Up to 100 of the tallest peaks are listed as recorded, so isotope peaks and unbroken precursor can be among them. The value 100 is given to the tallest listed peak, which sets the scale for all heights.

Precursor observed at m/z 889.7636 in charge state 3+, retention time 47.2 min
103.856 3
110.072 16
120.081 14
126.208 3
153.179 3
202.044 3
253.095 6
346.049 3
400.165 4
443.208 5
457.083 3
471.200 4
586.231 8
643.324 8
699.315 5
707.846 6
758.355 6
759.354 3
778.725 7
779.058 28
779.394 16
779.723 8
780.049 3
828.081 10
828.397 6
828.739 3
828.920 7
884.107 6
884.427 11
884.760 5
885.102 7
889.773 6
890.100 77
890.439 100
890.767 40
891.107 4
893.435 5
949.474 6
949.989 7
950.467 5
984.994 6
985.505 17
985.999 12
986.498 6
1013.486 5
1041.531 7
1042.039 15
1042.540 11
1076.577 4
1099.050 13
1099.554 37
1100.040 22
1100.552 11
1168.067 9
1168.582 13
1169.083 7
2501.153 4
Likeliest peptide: DAFHDIALEIEERALADDYFASR - high
Modifications: none | Calculated mass: 2666.2613 Da | Matched intensity: 25% | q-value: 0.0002 | Measured neutral mass: 2666.269 Da | Stretches of unproven order: D1-F3, L8-D17, Y19-F20, A21-R23
Identified fragments:
643.324 y5
758.355 y6
949.474 y16^2+
984.994 y17^2+
1041.531 y18^2+
1099.050 y19^2+
778.725 y20^3+
471.200 b4
586.231 b5
699.315 b6
1168.067 b20^2+
884.427 y15-NH3^2+
443.208 a4
889.773 prec^3+
400.165 int. FHD
110.072 imm(H)
120.081 imm(F)
759.354 y6 M+1
1042.039 y18^2+ M+1
1042.540 y18^2+ M+2

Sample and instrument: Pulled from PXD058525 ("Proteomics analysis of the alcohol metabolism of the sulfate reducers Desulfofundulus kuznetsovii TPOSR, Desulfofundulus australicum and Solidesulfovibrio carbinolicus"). Experimental condition: material: cells; genotype: wild type; treatment: electron donor: ethanol; dose: 20 mM; medium: sulfate basal medium with cobalt and vitamin B12; time: mid-exponential phase. The protease here was trypsin. Spectra were acquired by HCD fragmentation; the instrument was Orbitrap Exploris 480.